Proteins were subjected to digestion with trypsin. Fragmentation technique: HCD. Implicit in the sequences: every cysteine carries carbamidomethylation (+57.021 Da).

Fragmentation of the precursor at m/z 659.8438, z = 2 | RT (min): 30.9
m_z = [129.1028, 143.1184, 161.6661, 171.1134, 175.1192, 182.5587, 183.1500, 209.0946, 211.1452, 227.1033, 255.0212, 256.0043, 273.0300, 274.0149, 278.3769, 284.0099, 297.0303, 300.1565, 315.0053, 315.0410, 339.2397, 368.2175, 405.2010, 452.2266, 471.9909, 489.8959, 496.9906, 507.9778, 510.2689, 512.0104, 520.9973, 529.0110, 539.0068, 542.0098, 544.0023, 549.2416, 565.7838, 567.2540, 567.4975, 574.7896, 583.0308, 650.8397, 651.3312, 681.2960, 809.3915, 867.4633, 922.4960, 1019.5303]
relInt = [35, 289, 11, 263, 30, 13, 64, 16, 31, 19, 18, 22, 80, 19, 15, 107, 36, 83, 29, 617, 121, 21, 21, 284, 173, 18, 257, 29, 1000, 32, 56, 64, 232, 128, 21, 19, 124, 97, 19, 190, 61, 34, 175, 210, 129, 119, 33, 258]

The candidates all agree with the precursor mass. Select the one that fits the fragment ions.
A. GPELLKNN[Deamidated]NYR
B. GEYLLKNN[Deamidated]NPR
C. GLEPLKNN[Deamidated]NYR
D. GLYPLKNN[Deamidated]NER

Answer: C
b and y ions with a match: 7 for A, 1 for B, 12 for C and 3 for D.

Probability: 0.98
Assigned peaks: a2+ (143.12), b2+ (171.11), y1+ (175.12), internal-PL-CO (183.15), internal-EP-H2O (209.09), internal-PL (211.15), internal-EP (227.10), b3+ (300.16), internal-PLK (339.24), y6++ (405.20), y3+ (452.23), y8++ (510.27), y4-H2O+ (549.24), y9-H2O++ (565.78), y4+ (567.25), y9++ (574.79), prec-H2O++ (650.84), prec-NH3++ (651.33), y5+ (681.30), y6+ (809.39), b8+ (867.46), y8+ (1019.53)